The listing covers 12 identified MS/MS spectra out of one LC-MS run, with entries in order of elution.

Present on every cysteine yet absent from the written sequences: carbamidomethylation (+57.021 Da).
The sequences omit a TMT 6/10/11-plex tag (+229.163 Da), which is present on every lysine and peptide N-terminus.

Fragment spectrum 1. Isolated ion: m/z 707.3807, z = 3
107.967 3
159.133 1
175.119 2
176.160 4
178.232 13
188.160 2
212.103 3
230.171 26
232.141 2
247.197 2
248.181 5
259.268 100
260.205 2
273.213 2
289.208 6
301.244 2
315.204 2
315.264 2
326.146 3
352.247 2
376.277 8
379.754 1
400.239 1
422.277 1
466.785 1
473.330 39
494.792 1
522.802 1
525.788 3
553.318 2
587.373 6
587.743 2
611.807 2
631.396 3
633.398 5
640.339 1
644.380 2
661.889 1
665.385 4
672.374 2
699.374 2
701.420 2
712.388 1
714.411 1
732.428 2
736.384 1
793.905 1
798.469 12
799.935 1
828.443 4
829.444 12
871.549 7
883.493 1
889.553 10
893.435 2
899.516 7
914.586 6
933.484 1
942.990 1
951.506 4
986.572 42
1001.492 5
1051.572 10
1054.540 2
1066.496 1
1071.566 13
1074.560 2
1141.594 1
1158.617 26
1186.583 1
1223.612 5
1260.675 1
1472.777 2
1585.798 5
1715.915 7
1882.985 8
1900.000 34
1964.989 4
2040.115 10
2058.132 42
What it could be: {"SM[Oxidation]KNNGDTPNNPK": "near certain"}
Error: -4.6 ppm; Organism: Bacillus subtilis; Measured neutral mass: 2119.120 Da; Order not shown by the fragments: S1-N5, G6-D7
Peak assignments:
473.330 → y2
230.171 → whole tag
1071.566 → y8
798.469 → y5
376.277 → y1
899.516 → y6
289.208 → a1
587.373 → y3
1054.540 → y8-NH3
701.420 → y4
400.239 → b2-CH4SO

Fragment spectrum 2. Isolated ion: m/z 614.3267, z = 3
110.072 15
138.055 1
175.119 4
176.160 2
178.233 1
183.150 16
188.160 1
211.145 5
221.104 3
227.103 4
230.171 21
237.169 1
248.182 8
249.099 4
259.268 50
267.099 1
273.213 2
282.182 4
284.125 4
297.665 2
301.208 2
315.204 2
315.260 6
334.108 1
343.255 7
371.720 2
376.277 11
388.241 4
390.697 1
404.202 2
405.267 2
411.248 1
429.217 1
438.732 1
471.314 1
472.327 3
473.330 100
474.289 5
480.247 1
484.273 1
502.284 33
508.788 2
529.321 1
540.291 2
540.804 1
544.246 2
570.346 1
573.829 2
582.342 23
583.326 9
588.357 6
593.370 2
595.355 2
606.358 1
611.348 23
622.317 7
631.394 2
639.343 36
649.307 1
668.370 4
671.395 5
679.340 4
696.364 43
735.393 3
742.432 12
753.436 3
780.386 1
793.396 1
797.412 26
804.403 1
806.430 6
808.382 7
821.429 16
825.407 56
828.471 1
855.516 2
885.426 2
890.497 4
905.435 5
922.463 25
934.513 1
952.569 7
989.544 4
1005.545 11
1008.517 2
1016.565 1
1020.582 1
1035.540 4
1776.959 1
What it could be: {"ASNHGEPIAM[Oxidation]DPK": "near certain"}
Error: +1.5 ppm; Organism: Bacillus subtilis; Measured neutral mass: 1839.958 Da; Order not shown by the fragments: none
Peak assignments:
473.330 → y2
825.407 → b6
696.364 → b5
639.343 → b4
502.284 → b3
797.412 → a6
922.463 → b7
611.348 → a4
230.171 → whole tag
183.150 → int. PI-CO
110.072 → imm(H)
742.432 → y5-CH4SO
376.277 → y1
622.317 → b4-NH3
952.569 → y7-CH4SO
808.382 → b6-NH3
588.357 → y3
806.430 → y5
211.145 → int. PI
905.435 → b7-NH3
671.395 → y4-CH4SO
474.289 → a3
1035.540 → b8
679.340 → b5-NH3
668.370 → a5
388.241 → b2
284.125 → int. GEP
227.103 → int. EP
282.182 → int. PIA
735.393 → y4
855.516 → y6-CH4SO
301.208 → b1
273.213 → a1
404.202 → b6-H2O++
544.246 → int. PIAM[Oxidation]D
508.788 → y7++
1016.565 → y7
237.169 → y2++
334.108 → int. AM[Oxidation]D
484.273 → b3-H2O
570.346 → y3-H2O
429.217 → int. PIAM[Oxidation]

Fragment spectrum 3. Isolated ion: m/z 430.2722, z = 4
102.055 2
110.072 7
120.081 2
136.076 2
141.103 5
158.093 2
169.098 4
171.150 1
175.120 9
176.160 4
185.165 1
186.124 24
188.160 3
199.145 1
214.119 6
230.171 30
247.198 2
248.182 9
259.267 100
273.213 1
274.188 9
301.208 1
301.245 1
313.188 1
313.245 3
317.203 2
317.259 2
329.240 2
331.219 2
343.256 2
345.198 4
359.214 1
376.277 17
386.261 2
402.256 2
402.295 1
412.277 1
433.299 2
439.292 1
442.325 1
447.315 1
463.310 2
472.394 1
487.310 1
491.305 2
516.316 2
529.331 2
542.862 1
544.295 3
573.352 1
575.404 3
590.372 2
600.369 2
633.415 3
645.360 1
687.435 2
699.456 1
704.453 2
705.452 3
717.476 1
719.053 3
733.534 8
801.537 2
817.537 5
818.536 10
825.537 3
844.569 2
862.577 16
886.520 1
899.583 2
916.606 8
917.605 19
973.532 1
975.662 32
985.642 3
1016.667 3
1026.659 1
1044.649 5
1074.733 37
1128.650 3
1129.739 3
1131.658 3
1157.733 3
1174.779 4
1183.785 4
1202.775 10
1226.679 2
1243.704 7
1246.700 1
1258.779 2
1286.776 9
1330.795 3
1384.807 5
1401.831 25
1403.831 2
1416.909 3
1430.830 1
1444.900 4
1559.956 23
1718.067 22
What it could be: {"KKEEIEVR": "very likely"}
Error: -6.4 ppm; Organism: Bacillus subtilis; Measured neutral mass: 1717.060 Da; Order not shown by the fragments: K2-E3
Peak assignments:
230.171 → whole tag
1202.775 → b4
274.188 → y2
175.120 → y1
1444.900 → b6
1174.779 → a4
1416.909 → a6
1131.658 → y7
158.093 → y1-NH3
102.055 → imm(E)
516.316 → y4
645.360 → y5
439.292 → b5+++

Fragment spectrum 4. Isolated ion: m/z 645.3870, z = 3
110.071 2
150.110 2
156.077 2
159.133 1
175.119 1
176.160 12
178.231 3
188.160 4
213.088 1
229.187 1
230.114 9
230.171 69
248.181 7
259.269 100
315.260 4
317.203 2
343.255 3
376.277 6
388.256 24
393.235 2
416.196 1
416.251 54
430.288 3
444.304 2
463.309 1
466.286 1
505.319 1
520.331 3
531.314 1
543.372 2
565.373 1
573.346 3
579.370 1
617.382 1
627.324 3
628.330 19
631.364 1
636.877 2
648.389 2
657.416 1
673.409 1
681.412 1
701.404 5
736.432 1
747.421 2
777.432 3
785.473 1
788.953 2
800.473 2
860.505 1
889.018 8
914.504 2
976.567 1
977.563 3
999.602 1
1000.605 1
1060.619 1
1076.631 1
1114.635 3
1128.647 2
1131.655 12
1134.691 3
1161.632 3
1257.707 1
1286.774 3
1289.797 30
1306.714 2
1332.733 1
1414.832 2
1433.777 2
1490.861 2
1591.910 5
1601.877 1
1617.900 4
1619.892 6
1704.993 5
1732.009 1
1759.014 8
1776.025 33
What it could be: {"LTEQVKEQGSK": "very likely"}
Error: -3.2 ppm; Organism: Bacillus subtilis; Measured neutral mass: 1933.139 Da; Order not shown by the fragments: none
Peak assignments:
230.171 → whole tag
376.277 → y1
1591.910 → y10
701.404 → b4
315.260 → a1
777.432 → y5
343.255 → b1
573.346 → b3
1286.774 → b7
520.331 → y3
1134.691 → y6
648.389 → y4
1490.861 → y9
1414.832 → b8
800.473 → b5
444.304 → b2
681.412 → y8++
579.370 → b6++
617.382 → y7++
631.364 → y4-NH3
463.309 → y2
736.432 → b9++
673.409 → a4

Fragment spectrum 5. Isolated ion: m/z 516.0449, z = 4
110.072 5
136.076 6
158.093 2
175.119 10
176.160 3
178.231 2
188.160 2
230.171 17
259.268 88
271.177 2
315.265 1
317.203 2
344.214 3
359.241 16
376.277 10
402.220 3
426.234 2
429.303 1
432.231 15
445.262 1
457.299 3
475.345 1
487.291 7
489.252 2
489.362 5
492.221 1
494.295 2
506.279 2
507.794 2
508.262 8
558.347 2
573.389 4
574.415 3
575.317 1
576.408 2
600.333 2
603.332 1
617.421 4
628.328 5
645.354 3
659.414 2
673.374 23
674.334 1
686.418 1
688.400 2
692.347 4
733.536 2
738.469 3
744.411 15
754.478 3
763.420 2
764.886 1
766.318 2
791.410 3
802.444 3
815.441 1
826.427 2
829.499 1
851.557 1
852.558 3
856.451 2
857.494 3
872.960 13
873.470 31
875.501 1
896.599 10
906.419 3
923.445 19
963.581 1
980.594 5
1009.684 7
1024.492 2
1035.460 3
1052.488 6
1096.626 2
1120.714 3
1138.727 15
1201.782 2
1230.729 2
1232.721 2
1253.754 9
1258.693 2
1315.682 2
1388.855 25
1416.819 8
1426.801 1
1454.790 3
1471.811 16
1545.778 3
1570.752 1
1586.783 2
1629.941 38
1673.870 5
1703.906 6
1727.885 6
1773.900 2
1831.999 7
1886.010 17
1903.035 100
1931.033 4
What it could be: {"SDGRYDEIYKK": "near certain"}
Error: -0.3 ppm; Organism: Bacillus subtilis; Measured neutral mass: 2060.150 Da; Order not shown by the fragments: none
Peak assignments:
1629.941 → y9
923.445 → b6
230.171 → whole tag
1138.727 → y5
432.231 → b2
376.277 → y1
896.599 → y3
1253.754 → y6
1416.819 → y7
1009.684 → y4
136.076 → imm(Y)
1052.488 → b7
628.328 → b4-NH3
1120.714 → y5-H2O
645.354 → b4
906.419 → b6-NH3
1035.460 → b7-NH3
733.536 → y2
1024.492 → a7
489.252 → b3
317.203 → b1
492.221 → int. DGRY

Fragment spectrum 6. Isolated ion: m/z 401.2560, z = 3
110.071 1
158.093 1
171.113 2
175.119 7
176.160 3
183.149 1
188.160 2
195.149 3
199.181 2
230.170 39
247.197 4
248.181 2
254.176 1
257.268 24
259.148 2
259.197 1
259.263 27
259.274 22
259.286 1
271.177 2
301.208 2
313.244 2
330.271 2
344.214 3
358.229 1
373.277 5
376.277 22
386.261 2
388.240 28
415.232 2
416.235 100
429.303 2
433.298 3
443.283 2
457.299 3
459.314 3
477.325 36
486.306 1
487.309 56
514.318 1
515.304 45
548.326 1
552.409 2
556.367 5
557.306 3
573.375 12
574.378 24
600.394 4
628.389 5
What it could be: {"GEVLPTK": "near certain"}
Error: -1.8 ppm; Organism: Bacillus subtilis; Measured neutral mass: 1200.746 Da; Order not shown by the fragments: G1-E2
Peak assignments:
416.235 → b2
487.309 → a3
515.304 → b3
230.170 → whole tag
477.325 → y2
388.240 → a2
574.378 → y3
376.277 → y1
628.389 → b4
556.367 → y3-H2O
600.394 → a4
459.314 → y2-H2O
259.197 → a1

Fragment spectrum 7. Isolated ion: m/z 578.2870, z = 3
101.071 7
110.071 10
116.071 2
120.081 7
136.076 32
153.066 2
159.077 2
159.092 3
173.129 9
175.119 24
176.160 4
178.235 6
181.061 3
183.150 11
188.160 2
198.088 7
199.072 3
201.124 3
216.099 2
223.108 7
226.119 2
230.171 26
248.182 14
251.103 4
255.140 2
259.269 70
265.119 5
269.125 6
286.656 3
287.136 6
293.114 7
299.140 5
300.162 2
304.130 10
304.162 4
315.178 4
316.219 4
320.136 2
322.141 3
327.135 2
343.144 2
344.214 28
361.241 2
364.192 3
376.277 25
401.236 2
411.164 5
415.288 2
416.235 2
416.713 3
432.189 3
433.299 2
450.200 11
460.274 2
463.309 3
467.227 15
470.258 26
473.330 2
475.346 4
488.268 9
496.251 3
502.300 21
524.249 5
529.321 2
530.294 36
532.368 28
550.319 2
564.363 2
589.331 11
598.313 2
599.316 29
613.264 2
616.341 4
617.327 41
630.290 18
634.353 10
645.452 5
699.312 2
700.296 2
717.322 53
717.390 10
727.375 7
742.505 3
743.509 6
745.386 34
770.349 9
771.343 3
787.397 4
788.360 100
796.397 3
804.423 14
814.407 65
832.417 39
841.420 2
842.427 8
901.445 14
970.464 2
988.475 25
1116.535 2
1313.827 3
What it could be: {"NWSQSIASYYER": "near certain"}
Error: -1.6 ppm; Organism: Bacillus subtilis; Measured neutral mass: 1731.839 Da; Order not shown by the fragments: none
Peak assignments:
788.360 → y6
814.407 → b5-H2O
717.322 → y5
617.327 → b3
832.417 → b5
530.294 → b2
745.386 → b4
136.076 → imm(Y)
599.316 → b3-H2O
344.214 → b1
230.171 → whole tag
988.475 → y8
175.119 → y1
502.300 → a2
630.290 → y4
467.227 → y3
901.445 → y7
804.423 → a5
450.200 → y3-NH3
589.331 → a3
717.390 → a4
304.130 → int. ASY-H2O
770.349 → y6-H2O
173.129 → int. SI-CO
223.108 → int. SY-CO
727.375 → b4-H2O
293.114 → int. YE
198.088 → int. SQ-H2O
101.071 → imm(Q)
287.136 → y2-NH3
265.119 → int. YE-CO
299.140 → int. YY-CO
304.162 → y2
251.103 → int. SY
316.219 → a1
201.124 → int. SI
322.141 → int. ASY
159.092 → imm(W)
700.296 → y5-NH3
216.099 → int. SQ
1116.535 → y9
699.312 → y5-H2O
159.077 → int. AS
613.264 → y4-NH3
327.135 → int. YY
970.464 → y8-H2O

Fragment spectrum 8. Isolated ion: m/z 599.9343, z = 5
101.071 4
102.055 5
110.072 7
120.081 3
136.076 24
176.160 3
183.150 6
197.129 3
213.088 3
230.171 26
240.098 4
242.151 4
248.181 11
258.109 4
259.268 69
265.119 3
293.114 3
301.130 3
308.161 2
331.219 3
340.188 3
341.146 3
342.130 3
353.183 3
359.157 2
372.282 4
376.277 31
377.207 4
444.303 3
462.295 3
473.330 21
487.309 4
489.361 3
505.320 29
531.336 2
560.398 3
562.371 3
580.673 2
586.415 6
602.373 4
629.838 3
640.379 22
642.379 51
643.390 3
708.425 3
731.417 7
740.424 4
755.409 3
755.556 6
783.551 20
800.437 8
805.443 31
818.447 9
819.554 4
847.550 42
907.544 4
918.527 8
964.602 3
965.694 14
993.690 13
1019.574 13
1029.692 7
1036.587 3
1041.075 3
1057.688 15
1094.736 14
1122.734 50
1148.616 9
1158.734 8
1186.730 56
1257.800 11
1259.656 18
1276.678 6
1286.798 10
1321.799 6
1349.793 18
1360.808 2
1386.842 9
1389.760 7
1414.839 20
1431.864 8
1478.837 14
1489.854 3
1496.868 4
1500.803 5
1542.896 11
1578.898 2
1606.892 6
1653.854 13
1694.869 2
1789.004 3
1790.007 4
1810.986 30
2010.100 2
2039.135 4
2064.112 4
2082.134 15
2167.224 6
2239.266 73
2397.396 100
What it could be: {"M[Oxidation]IKPIEYEQLQETLYHEK": "near certain"}
Error: +0.2 ppm; Organism: Bacillus subtilis; Measured neutral mass: 2994.635 Da; Order not shown by the fragments: I2-K3, P4-I5
Peak assignments:
1186.730 → b6
642.379 → y3
1122.734 → b6-CH4SO
847.550 → b3
376.277 → y1
805.443 → y4
505.320 → y2
230.171 → whole tag
136.076 → imm(Y)
783.551 → b3-CH4SO
1414.839 → b8-CH4SO
1259.656 → y8-NH3
1349.793 → b7
1057.688 → b5
1478.837 → b8
1019.574 → y6
993.690 → b5-CH4SO
1542.896 → b9-CH4SO
1148.616 → y7
918.527 → y5
1158.734 → a6
110.072 → imm(H)
1029.692 → a5
1389.760 → y9
1606.892 → b9
1321.799 → a7
1276.678 → y8
102.055 → imm(E)
1500.803 → y10-NH3
377.207 → b1
819.554 → a3
101.071 → imm(Q)
487.309 → y2-H2O
340.188 → int. PIE
341.146 → int. QET-H2O
462.295 → a2
629.838 → y8-H2O++
1578.898 → a9
359.157 → int. QET

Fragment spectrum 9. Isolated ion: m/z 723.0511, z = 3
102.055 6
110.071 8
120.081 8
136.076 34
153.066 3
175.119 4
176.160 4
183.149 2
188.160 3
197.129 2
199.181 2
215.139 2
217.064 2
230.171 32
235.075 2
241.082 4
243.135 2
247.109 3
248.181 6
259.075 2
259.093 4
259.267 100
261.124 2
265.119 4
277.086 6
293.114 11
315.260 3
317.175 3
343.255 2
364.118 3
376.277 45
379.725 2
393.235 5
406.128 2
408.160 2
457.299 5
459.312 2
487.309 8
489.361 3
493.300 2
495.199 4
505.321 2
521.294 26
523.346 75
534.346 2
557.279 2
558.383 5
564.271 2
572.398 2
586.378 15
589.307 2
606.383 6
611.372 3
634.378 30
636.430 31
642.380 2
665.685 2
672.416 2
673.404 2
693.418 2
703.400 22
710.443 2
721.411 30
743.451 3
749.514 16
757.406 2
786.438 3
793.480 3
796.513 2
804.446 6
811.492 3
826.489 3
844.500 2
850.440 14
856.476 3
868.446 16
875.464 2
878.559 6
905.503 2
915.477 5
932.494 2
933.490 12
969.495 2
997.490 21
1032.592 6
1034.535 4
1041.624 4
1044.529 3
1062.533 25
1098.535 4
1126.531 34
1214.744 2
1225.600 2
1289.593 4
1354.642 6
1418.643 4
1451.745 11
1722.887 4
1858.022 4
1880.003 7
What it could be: {"YQLSM[Oxidation]EEYELLFK": "near certain"}
Error: -0.4 ppm; Organism: Bacillus subtilis; Measured neutral mass: 2166.131 Da; Order not shown by the fragments: none
Peak assignments:
523.346 → y2
376.277 → y1
1126.531 → b7
136.076 → imm(Y)
230.171 → whole tag
636.430 → y3
634.378 → b3
721.411 → b4
521.294 → b2
1062.533 → b7-CH4SO
703.400 → b4-H2O
997.490 → b6
868.446 → b5
749.514 → y4
850.440 → b5-H2O
933.490 → b6-CH4SO
293.114 → int. EY
120.081 → imm(F)
606.383 → a3
102.055 → imm(E)
1354.642 → b9-CH4SO
804.446 → b5-CH4SO
277.086 → int. M[Oxidation]E
878.559 → y5
393.235 → b1
265.119 → int. EY-CO
1418.643 → b9
259.093 → int. EE
1289.593 → b8
241.082 → int. EE-H2O
1041.624 → y6
1098.535 → a7
364.118 → int. SM[Oxidation]E
969.495 → a6
217.064 → int. SM[Oxidation]-H2O
693.418 → a4
493.300 → a2
406.128 → int. M[Oxidation]EE
235.075 → int. SM[Oxidation]
1225.600 → b8-CH4SO
243.135 → int. EL
215.139 → int. EL-CO
259.075 → int. M[Oxidation]E-H2O

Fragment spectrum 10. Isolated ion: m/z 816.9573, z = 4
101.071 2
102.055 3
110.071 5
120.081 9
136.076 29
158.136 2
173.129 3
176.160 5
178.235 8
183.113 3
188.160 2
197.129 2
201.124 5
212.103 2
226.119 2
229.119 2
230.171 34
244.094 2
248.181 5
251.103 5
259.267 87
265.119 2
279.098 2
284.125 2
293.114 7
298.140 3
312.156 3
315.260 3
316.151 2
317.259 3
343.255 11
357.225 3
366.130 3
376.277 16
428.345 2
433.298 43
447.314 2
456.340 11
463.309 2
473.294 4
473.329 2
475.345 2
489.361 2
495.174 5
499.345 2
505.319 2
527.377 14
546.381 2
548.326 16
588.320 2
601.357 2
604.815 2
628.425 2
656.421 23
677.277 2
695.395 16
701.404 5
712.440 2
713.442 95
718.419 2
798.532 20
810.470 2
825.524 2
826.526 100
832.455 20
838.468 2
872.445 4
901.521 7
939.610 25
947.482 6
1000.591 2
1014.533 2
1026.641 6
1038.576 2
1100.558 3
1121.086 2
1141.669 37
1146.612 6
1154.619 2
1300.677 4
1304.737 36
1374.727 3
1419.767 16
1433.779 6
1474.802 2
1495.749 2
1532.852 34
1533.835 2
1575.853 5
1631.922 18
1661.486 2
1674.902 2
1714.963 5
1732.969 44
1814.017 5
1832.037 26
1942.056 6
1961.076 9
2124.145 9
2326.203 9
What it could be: {"LLAEGLISDYEVTVLDKDHFDGK": "near certain"}
Error: +3.2 ppm; Organism: Bacillus subtilis; Measured neutral mass: 3263.800 Da; Order not shown by the fragments: none
Peak assignments:
826.526 → b6
713.442 → b5
1732.969 → b14
433.298 → y2
1141.669 → b9
1304.737 → b10
1532.852 → b12
230.171 → whole tag
136.076 → imm(Y)
1832.037 → y12
939.610 → b7
656.421 → b4
798.532 → a6
832.455 → y5
1631.922 → y10
548.326 → y3
376.277 → y1
695.395 → y4
1419.767 → y8
527.377 → b3
343.255 → b1
456.340 → b2
2124.145 → y14
2326.203 → y16
120.081 → imm(F)
1961.076 → b16
293.114 → int. YE
1433.779 → b11
947.482 → y6
1026.641 → b8
110.071 → imm(H)
201.124 → int. IS
495.174 → int. SDYE
701.404 → int. LDKD
1714.963 → b14-H2O
251.103 → int. DY-CO
1814.017 → y12-H2O
473.294 → int. DK
183.113 → int. IS-H2O
298.140 → int. ISD-H2O
315.260 → a1
366.130 → int. SDY
102.055 → imm(E)
173.129 → int. IS-CO
316.151 → int. ISD
588.320 → int. DKD
628.425 → a4
229.119 → int. EV
428.345 → a2
279.098 → int. DY
265.119 → int. YE-CO

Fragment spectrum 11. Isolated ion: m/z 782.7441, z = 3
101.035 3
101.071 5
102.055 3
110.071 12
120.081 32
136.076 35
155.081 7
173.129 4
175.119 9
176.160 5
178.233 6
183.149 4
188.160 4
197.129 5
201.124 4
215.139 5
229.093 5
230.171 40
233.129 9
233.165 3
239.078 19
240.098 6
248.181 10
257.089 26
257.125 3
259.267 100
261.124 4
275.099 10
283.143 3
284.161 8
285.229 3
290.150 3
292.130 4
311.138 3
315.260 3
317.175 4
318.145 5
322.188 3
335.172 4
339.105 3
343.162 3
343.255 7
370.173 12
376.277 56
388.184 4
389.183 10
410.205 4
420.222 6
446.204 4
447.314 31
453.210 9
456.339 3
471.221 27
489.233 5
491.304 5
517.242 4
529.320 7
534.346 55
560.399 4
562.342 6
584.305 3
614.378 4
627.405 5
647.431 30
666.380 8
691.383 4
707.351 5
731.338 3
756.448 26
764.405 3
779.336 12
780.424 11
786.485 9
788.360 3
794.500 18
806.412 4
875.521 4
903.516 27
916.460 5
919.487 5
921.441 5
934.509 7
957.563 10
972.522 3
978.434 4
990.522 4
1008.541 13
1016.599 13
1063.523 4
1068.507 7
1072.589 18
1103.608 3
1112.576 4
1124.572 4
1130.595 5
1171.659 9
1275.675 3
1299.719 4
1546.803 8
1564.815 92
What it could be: {"IIGNEFIYVFDDEADK": "near certain"}
Error: -3.9 ppm; Organism: Bacillus subtilis; Measured neutral mass: 2345.210 Da; Order not shown by the fragments: G3-N4, Y8-V9
Peak assignments:
376.277 → y1
230.171 → whole tag
136.076 → imm(Y)
120.081 → imm(F)
903.516 → b6
756.448 → b5
1016.599 → b7
343.255 → b1
1068.507 → y7
562.342 → y3
491.304 → y2
921.441 → y6
627.405 → b4
691.383 → y4
875.521 → a6
410.205 → int. YVF
806.412 → y5
102.055 → imm(E)
456.339 → b2
315.260 → a1

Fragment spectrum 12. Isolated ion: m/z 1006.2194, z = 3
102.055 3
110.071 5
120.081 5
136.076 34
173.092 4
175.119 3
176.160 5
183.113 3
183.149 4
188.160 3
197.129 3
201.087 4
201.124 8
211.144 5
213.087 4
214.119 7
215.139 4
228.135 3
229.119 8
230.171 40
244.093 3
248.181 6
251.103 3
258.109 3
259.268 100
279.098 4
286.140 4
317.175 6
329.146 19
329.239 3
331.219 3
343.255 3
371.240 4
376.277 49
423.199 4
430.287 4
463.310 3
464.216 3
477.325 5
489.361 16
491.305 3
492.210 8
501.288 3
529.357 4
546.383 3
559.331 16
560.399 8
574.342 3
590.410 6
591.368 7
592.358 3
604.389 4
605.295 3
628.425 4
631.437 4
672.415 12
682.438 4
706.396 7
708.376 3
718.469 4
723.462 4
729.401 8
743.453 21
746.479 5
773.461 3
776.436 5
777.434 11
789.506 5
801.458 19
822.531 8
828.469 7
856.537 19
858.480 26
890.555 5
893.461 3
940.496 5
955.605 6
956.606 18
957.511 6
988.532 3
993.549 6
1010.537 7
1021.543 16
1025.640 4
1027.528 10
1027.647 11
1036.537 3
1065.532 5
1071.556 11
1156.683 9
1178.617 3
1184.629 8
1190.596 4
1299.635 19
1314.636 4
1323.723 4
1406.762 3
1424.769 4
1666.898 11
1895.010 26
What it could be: {"VGDEVVENLIEPLLSGIYAGDIDK": "near certain"}
Error: -1.9 ppm; Organism: Bacillus subtilis; Measured neutral mass: 3015.636 Da; Order not shown by the fragments: G2-D3, E4-V5, I10-I17, Y18-A19, G20-D21
Peak assignments:
376.277 → y1
230.171 → whole tag
136.076 → imm(Y)
1071.556 → b8
1184.629 → b9
729.401 → b5
828.469 → b6
1010.537 → y7
957.511 → b7
776.436 → y5
604.389 → y3
329.239 → b1
501.288 → b3
102.055 → imm(E)
491.305 → y2

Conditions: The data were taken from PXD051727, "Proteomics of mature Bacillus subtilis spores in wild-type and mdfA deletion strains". The sample originates from Bacillus subtilis PY79. Experimental condition: strain: PY79; material: mature spores; extract: high pH reversed-phase peptide fraction; fraction: 4. Digest: trypsin. Instrument for these spectra: Orbitrap Fusion.